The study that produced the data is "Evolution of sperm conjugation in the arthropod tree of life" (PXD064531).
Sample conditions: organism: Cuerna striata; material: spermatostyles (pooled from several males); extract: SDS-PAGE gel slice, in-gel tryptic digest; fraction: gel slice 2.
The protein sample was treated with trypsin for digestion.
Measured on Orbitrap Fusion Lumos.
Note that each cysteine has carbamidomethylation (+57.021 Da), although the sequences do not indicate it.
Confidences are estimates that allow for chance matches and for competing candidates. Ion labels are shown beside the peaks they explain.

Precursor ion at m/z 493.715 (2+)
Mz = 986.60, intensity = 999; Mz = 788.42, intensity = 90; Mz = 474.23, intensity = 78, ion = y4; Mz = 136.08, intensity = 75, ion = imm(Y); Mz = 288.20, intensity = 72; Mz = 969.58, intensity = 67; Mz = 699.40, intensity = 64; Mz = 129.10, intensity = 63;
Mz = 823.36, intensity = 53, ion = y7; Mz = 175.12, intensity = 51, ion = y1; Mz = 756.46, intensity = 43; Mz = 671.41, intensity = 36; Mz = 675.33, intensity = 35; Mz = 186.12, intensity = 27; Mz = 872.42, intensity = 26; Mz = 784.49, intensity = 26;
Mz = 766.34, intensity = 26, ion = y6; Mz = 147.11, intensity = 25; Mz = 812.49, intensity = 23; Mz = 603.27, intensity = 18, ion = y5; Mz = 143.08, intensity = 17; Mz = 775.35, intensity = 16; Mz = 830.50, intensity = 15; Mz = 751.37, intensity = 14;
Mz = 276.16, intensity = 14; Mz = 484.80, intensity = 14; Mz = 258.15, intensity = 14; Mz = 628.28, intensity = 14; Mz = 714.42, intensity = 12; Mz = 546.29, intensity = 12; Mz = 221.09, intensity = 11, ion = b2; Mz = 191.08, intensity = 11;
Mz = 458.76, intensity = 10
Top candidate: YGYEPSDR
Assignment confidence: very strong
PTMs: none; Monoisotopic mass: 985.4141 Da; Backbone bonds with an ion: 5 of 7; Source protein: Uncharacterized protein (g.10496, A0A1B6FNT3); Neutral mass: 985.415 Da